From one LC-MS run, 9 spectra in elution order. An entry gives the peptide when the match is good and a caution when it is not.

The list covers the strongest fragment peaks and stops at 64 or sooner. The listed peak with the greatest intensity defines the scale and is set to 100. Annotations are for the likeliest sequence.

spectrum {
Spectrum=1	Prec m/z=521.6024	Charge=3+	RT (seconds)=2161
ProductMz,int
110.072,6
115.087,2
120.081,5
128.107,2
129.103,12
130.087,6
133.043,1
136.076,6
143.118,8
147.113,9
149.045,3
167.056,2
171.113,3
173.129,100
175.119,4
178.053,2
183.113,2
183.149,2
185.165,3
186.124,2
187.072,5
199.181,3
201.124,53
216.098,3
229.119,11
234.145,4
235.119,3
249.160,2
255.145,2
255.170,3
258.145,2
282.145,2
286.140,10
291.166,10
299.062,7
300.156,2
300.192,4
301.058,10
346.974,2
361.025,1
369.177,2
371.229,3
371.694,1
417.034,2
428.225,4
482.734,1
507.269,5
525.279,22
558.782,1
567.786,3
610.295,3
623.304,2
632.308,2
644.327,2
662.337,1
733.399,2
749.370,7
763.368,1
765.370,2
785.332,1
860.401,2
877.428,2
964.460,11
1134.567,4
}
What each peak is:
imm H 110.072
y1-H2O+ 129.103
y1-NH3+ 130.087
internal-GL-CO 143.118
y1+ 147.113
internal-GL 171.113
a2+ 173.129
b2-H2O+ 183.113
internal-EG 187.072
b2+ 201.124
internal-SQ 216.098
internal-VE 229.119
y2+ 234.145
internal-HP 235.119
internal-GLS 258.145
internal-EGL-H2O 282.145
internal-VEG 286.140
y3+ 291.166
internal-EGL 300.156
b3+ 300.192
y4+ 428.225
y9++ 482.734
y5-H2O+ 507.269
y5+ 525.279
y11-H2O++ 558.782
y11++ 567.786
y12-H2O++ 623.304
y12++ 632.308
y6-H2O+ 644.327
y6+ 662.337
y7+ 749.370
y8-NH3+ 860.401
y8+ 877.428
y9+ 964.460
y11+ 1134.567
Call: SLVEGLSQSHPHGSK
Assignment confidence: confident, 99%

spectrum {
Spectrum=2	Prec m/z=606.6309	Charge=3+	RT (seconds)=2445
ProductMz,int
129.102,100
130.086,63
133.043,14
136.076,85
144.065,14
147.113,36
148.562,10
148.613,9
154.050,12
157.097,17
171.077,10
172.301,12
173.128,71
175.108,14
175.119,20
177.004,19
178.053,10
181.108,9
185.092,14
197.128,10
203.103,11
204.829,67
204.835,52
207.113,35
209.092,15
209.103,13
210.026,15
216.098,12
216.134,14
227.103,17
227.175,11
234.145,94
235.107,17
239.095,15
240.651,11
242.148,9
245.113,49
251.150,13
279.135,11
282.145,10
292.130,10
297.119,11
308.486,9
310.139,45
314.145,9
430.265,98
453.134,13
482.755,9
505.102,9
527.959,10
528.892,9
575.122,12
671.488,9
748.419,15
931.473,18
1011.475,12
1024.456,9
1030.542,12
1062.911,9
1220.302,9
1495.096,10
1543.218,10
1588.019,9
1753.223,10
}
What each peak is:
y1-H2O+ 129.102
y1-NH3+ 130.086
b1+ 144.065
y1+ 147.113
y2-H2O+ 216.134
b2-H2O+ 227.103
y2+ 234.145
b2+ 245.113
internal-GQQ 314.145
y4+ 430.265
y8+ 931.473
y9+ 1030.542
Call: [+42.0106]-TTTEGQQVEEKDPVSK
Assignment confidence: probable, 90%

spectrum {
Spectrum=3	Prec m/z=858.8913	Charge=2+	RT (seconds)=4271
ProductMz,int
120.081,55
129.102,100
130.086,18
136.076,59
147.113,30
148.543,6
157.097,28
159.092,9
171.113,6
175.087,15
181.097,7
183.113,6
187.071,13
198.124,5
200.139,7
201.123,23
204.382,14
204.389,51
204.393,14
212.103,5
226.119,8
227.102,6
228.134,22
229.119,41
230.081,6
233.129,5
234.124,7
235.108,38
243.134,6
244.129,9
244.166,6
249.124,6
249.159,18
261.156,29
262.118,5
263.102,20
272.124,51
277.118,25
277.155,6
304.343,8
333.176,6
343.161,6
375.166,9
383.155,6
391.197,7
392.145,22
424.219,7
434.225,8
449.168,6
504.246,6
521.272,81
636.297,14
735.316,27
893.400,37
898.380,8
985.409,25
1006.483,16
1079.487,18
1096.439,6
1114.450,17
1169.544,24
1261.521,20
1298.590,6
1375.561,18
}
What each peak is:
imm F 120.081
a2+ 129.102
y1-NH3+ 130.086
imm Y 136.076
y1+ 147.113
b2+ 157.097
internal-DF-CO 235.108
internal-IE 243.134
a3+ 244.129
internal-FE-CO 249.124
internal-YI-CO 249.159
y2+ 261.156
internal-DF 263.102
b3+ 272.124
internal-FE 277.118
internal-YI 277.155
internal-PYN 375.166
internal-DFE 392.145
y3+ 424.219
y4-NH3+ 504.246
y4+ 521.272
y5+ 636.297
y7+ 893.400
y8+ 1006.483
y9+ 1169.544
y10+ 1298.590
Call: GVDFEYIEQDPYNK
Assignment confidence: confident, 99%

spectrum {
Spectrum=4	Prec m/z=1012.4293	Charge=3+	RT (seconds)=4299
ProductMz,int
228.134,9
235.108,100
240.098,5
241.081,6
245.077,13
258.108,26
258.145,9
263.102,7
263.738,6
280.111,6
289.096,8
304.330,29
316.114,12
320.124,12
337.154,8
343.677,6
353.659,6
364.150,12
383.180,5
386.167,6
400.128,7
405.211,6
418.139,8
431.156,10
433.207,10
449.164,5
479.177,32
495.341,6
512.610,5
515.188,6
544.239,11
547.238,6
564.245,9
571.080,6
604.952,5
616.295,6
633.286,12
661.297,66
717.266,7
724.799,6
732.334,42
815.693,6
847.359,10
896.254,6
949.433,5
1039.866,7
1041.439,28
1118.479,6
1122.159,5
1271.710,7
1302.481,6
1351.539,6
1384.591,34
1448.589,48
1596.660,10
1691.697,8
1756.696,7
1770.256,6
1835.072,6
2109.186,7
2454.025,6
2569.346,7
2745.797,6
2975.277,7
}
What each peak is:
internal-VQ 228.134
b2+ 235.108
internal-QE-H2O 240.098
internal-ED 245.077
internal-QE 258.108
y2-H2O+ 258.145
internal-DF 263.102
internal-QC[+57.0215] 289.096
internal-AED 316.114
internal-DFG 320.124
b3+ 364.150
internal-QEQ 386.167
internal-EQC[+57.0215]-H2O 400.128
internal-EQC[+57.0215] 418.139
internal-DFGL 433.207
internal-EDFG 449.164
b4+ 479.177
internal-PC[+57.0215]QE 515.188
y4+ 564.245
y5+ 661.297
internal-PYM[+15.9949]GHD 717.266
y12++ 724.799
y6+ 732.334
y7+ 847.359
y9+ 1041.439
y11+ 1351.539
y12-CH4SO+ 1384.591
y12+ 1448.589
y14-CH4SO+ 1691.697
b21-H2O+ 2454.025
Call: YAEDFGLVQEQC[+57.0215]FPYM[+15.9949]GHDAPC[+57.0215]QEK
Assignment confidence: probable, 90%

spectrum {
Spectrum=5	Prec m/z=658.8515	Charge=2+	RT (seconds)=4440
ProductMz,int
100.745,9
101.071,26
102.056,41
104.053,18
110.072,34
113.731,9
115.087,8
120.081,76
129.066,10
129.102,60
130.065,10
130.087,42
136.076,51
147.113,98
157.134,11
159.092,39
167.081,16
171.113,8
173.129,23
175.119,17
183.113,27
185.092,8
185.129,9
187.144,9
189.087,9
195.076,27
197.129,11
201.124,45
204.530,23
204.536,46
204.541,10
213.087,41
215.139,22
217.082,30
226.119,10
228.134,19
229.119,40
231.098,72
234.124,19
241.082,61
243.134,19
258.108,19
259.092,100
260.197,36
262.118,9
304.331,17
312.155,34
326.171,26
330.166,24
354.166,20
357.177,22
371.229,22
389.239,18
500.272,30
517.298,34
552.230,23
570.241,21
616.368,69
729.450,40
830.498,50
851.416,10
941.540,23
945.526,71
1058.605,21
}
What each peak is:
imm Q 101.071
a1+ 102.056
y1-H2O+ 129.102
y1-NH3+ 130.087
y1+ 147.113
internal-TL-CO 187.144
internal-DT-CO 189.087
internal-TL-H2O 197.129
internal-ID-CO 201.124
internal-TL 215.139
internal-DT 217.082
internal-VQ 228.134
internal-ID 229.119
a2+ 231.098
b2-H2O+ 241.082
internal-EI 243.134
internal-QE 258.108
b2+ 259.092
y2+ 260.197
internal-IDT-H2O 312.155
internal-IDT 330.166
b3-H2O+ 354.166
internal-VQE 357.177
y3-H2O+ 371.229
y3+ 389.239
y4-NH3+ 500.272
y4+ 517.298
b5-H2O+ 570.241
y5+ 616.368
y6+ 729.450
y7+ 830.498
y8+ 945.526
y9+ 1058.605
Call: EEIDTLVQEIK
Assignment confidence: confident, 99%

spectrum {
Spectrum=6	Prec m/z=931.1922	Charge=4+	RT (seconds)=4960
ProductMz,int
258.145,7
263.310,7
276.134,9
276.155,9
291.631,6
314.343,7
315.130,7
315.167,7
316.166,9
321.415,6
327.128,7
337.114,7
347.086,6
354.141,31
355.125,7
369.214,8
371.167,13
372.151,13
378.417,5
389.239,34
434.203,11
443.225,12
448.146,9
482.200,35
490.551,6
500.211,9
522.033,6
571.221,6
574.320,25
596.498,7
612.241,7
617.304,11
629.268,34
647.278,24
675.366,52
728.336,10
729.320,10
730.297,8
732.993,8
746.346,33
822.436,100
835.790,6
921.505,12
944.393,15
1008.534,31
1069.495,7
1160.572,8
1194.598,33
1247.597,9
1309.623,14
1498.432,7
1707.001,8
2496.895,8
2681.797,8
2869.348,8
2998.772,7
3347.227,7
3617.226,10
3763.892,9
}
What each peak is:
y2-H2O+ 258.145
internal-QF 276.134
y2+ 276.155
internal-QEG 315.130
internal-SLN 315.167
b3-H2O+ 354.141
b3-NH3+ 355.125
internal-NQQ 371.167
b3+ 372.151
y3+ 389.239
internal-FTNA 434.203
internal-SLNQ 443.225
b4-H2O+ 482.200
b4+ 500.211
y5+ 574.320
b5-H2O+ 629.268
b5+ 647.278
y6+ 675.366
b6-H2O+ 728.336
b6-NH3+ 729.320
internal-PGHYM[+15.9949]Q 730.297
b6+ 746.346
y7+ 822.436
y8+ 921.505
y9+ 1008.534
y19++ 1069.495
y11+ 1194.598
y12+ 1309.623
Call: ENQQFVSLNQEGPIPGHYM[+15.9949]QVDGESVFTNALEK
Assignment confidence: probable, 90%

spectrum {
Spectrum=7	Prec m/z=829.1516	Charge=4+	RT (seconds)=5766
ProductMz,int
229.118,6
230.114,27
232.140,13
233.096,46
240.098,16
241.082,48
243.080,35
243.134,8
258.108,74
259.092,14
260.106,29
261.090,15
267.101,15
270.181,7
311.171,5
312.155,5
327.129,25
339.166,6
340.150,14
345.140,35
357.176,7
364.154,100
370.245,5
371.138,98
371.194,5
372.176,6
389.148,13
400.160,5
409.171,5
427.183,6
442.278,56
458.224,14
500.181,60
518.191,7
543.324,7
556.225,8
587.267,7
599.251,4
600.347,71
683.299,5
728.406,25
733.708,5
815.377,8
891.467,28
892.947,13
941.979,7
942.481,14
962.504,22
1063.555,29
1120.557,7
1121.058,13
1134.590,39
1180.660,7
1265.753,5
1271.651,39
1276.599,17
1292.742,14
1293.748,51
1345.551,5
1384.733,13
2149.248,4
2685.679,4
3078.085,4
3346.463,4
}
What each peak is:
internal-EV 229.118
internal-TQ 230.114
y2+ 232.140
a2+ 233.096
internal-QE-H2O 240.098
internal-EE-H2O 241.082
b2-H2O+ 243.080
internal-LE 243.134
internal-QE 258.108
internal-EE 259.092
internal-MQ 260.106
b2+ 261.090
internal-DTQ-H2O 327.129
internal-QEV-H2O 339.166
internal-DTQ 345.140
internal-QEV 357.176
b3-H2O+ 371.138
internal-QLE 371.194
internal-LEE 372.176
b3+ 389.148
internal-FDH 400.160
y4+ 442.278
internal-DTQL 458.224
b4-H2O+ 500.181
b4+ 518.191
y5+ 543.324
b5-H2O+ 599.251
y6+ 600.347
y7+ 728.406
y8+ 891.467
y17++ 941.979
y17++ isotope 942.481
y9+ 962.504
y10+ 1063.555
y20++ 1120.557
y20++ isotope 1121.058
y11+ 1134.590
y12+ 1271.651
y13+ 1384.733
Call: EMQEVDTQLEEVVFDHLHATAYQGTPLGR
Assignment confidence: confident, 99%

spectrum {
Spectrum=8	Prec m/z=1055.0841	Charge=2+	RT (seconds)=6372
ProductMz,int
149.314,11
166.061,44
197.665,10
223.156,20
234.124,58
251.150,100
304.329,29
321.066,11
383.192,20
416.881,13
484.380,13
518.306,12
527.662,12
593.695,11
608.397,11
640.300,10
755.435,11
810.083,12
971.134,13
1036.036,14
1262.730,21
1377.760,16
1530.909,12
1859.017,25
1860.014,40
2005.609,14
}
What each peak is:
a2+ 223.156
b2+ 251.150
internal-PGLD 383.192
b5+ 518.306
y11+ 1262.730
y12+ 1377.760
y17+ 1859.017
y17+ isotope 1860.014
Call: LHPGLDVDYSILNLADIIK
Assignment confidence: possible, 60%
Alternative assignments: anything else, possible, 40%

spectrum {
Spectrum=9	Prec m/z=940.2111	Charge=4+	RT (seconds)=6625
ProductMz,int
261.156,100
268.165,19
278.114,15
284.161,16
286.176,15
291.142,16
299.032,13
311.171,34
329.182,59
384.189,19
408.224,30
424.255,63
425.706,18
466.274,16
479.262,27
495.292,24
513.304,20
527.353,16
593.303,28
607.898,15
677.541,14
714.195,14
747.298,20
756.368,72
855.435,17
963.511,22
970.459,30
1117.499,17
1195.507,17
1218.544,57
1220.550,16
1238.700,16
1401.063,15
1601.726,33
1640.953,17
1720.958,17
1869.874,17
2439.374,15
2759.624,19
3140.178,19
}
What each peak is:
y2+ 261.156
internal-VPA 268.165
internal-YN 278.114
internal-SVP 284.161
internal-ATL 286.176
b4-H2O+ 311.171
b4+ 329.182
internal-PASQ 384.189
y3+ 408.224
b5-H2O+ 424.255
y4+ 479.262
b6-H2O+ 495.292
b6+ 513.304
y5+ 593.303
y6+ 756.368
y7+ 855.435
y8+ 970.459
y9+ 1117.499
y10+ 1218.544
y14+ 1601.726
Call: GVATLADYTAINAAIGHMISSVPASQTM[+15.9949]DVYNAFNK
Assignment confidence: probable, 90%

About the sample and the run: Enzymatic digestion was performed using trypsin. What were the spectra measured on? Q Exactive.